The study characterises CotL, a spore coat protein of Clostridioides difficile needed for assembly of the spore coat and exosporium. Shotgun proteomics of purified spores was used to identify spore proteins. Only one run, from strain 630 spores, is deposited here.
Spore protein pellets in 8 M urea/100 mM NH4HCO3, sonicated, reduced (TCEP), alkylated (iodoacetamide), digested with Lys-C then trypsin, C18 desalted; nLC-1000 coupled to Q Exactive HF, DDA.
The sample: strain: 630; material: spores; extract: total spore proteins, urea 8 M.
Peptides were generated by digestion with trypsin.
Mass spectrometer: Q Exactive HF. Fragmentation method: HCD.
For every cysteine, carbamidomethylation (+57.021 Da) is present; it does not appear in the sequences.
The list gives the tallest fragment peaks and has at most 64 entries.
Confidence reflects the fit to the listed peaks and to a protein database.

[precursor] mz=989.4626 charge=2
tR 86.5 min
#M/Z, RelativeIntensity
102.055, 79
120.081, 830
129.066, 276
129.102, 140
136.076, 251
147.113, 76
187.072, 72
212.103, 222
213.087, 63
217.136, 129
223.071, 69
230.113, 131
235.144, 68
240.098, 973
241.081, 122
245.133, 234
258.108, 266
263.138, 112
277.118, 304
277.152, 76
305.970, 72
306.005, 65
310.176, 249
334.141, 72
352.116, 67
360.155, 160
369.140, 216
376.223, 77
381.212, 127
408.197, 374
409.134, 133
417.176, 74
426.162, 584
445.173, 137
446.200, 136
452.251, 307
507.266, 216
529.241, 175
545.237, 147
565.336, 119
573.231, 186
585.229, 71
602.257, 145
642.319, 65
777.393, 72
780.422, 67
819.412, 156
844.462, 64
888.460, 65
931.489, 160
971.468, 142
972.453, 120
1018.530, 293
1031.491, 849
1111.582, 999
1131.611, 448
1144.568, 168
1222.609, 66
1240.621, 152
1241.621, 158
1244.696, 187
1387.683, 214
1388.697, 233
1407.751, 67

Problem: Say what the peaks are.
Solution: 102.055 a1+, 120.081 immonium F, 129.102 y1-H2O+, 136.076 immonium Y, 147.113 y1+, 187.072 int. EG, 230.113 a2+, 240.098 b2-H2O+, 241.081 b2-NH3+, 258.108 b2+, 277.118 int. FE, 310.176 y2+, 334.141 int. EGF, 369.140 b3-H2O+, 381.212 y3+, 426.162 b4-H2O+, 446.200 int. PSFN, 452.251 y4+, 565.336 y5+, 573.231 b5-H2O+, 780.422 y7+, 1111.582 y10+, 1222.609 y11-H2O+, 1240.621 y11+, 1241.621 y11+ M+1, 1387.683 y12+, 1388.697 y12+ M+1

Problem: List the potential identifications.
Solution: EQEGFFEPSFNTIAAYK, 99%